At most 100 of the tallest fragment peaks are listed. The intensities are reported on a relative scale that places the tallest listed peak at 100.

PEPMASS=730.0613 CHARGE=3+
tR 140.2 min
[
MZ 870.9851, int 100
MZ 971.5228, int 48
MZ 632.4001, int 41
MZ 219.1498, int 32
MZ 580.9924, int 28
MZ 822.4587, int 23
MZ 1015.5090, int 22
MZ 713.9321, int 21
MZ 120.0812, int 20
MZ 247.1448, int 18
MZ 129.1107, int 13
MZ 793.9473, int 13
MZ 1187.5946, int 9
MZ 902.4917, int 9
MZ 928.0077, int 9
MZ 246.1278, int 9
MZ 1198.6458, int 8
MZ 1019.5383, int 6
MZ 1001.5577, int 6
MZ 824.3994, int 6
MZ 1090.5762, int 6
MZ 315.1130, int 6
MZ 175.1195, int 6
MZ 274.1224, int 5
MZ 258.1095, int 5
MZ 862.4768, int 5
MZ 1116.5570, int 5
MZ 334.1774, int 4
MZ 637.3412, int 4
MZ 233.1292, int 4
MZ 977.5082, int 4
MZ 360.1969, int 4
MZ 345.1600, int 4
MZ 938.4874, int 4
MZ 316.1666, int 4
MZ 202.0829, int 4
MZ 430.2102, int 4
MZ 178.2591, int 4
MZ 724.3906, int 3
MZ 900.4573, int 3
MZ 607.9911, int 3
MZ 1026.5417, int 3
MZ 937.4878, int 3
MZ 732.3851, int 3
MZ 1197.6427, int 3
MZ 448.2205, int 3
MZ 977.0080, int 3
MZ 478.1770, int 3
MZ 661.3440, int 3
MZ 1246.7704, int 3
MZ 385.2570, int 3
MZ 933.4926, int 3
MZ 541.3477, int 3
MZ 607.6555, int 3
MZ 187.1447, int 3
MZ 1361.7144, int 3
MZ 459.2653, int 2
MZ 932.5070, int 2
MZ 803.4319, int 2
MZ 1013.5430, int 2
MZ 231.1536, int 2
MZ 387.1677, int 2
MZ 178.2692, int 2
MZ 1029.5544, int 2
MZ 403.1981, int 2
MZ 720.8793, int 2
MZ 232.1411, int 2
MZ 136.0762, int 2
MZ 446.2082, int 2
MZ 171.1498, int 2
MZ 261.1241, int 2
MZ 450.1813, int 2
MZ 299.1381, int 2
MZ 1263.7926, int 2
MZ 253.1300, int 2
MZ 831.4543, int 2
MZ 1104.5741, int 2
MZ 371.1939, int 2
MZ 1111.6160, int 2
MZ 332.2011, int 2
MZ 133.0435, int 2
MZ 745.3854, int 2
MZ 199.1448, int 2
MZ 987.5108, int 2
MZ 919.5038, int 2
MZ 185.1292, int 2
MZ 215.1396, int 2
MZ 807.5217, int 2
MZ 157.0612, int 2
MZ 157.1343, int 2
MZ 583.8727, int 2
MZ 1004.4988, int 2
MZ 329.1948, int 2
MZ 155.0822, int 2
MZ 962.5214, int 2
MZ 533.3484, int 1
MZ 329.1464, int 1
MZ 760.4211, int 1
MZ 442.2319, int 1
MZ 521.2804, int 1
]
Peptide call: FVSNPGC(cam)YPTGAIGLIRPLR (prob. 99%)
Molecular formula: C99H158N28O26S; Calculated mass: 2187.1623 Da; Share of listed intensity explained: 60%; Bonds covered: 11 of 19; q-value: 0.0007; Organism: Rhizobium etli; Observed mass: 2187.162 Da
Peak labels:
- y16++, 870.9851
- y18++, 971.5228
- y12++, 632.4001
- a2+, 219.1498
- y15++, 822.4587
- y13++, 713.9321
- imm(F), 120.0812
- b2+, 247.1448
- y14++, 793.9473
- y17++, 928.0077
- PGC(cam) internal, 315.1130
- y1+, 175.1195
- y16-NH3++, 862.4768
- b3+, 334.1774
- YP-CO internal, 233.1292
- b3-H2O+, 316.1666
- SN internal, 202.0829
- b4-H2O+, 430.2102
- precursor-NH3+++, 724.3906
- b4+, 448.2205
- PGC(cam)Y internal, 478.1770
- y12-NH3+, 1246.7704
- y3+, 385.2570
- imm(Y), 136.0762
- YP internal, 261.1241
- SNP internal, 299.1381
- y12+, 1263.7926
- imm(C(cam)), 133.0435
- AI internal, 185.1292
- y7-NH3+, 807.5217
- AI-CO internal, 157.1343
- y11++, 583.8727
- PG internal, 155.0822
- y18-H2O++, 962.5214
- y10++, 533.3484

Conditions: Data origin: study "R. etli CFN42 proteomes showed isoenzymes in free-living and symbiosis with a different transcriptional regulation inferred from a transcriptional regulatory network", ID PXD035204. organism=Rhizobium etli CFN 42. The sample: strain: CFN42; material: free-living cells; setting: free-living culture; time: 6 h growth; medium: minimal medium with ammonium chloride and succinate. The proteins were cleaved with trypsin. Fragmentation by HCD; spectra measured on LTQ.